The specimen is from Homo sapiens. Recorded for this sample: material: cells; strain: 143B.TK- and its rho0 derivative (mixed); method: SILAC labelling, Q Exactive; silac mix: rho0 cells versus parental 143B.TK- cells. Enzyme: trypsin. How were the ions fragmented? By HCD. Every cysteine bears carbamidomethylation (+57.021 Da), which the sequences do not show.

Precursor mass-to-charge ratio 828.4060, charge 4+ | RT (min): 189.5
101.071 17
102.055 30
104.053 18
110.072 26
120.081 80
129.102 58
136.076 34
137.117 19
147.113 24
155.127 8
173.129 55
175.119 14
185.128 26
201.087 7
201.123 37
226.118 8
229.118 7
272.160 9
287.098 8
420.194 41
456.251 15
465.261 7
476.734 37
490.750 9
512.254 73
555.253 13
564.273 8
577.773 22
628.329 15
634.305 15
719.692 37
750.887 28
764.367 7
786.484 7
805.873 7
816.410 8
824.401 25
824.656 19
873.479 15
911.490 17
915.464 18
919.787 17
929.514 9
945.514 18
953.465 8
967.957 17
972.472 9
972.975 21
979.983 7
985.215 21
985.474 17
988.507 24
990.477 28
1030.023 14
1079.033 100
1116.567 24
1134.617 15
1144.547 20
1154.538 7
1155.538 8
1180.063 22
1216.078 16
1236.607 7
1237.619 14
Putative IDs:
1. [+43.0058]-GNKPDFHLAMPTEQAEGFYNSFLEQLRK (0.90)
PTMs: carbamylation on the N-terminus
Theoretical neutral mass: 3309.5877 Da
Share of listed intensity explained: 55%
Bond coverage: 10 of 27
Protein match: D-aminoacyl-tRNA deacylase 1 (DTD1, Q8TEA8)
Residues: 88-115
Precursor neutral mass: 3309.595 Da
Stretches of unproven order: G1-D5, F6-H7, P11-T12, Q14-Y19, N20-F22, L23-R27
Assigned peaks:
m/z 101.071: Imm-Q
m/z 102.055: Imm-E
m/z 104.053: Imm-M
m/z 110.072: Imm-H
m/z 120.081: Imm-F
m/z 129.102: y1-H2O
m/z 136.076: Imm-Y
m/z 147.113: y1
m/z 185.128: int. LA
m/z 201.087: int. AE
m/z 420.194: b7²⁺
m/z 476.734: b8²⁺
m/z 512.254: b9²⁺
m/z 555.253: b5
m/z 577.773: b10²⁺
m/z 719.692: y18³⁺
m/z 786.484: y6
m/z 915.464: y15²⁺
m/z 979.983: y16²⁺
m/z 1079.033: y18²⁺
m/z 1134.617: y9
m/z 1144.547: y19²⁺
m/z 1154.538: b10
m/z 1155.538: b10 isotope
m/z 1180.063: y20²⁺
m/z 1236.607: y21²⁺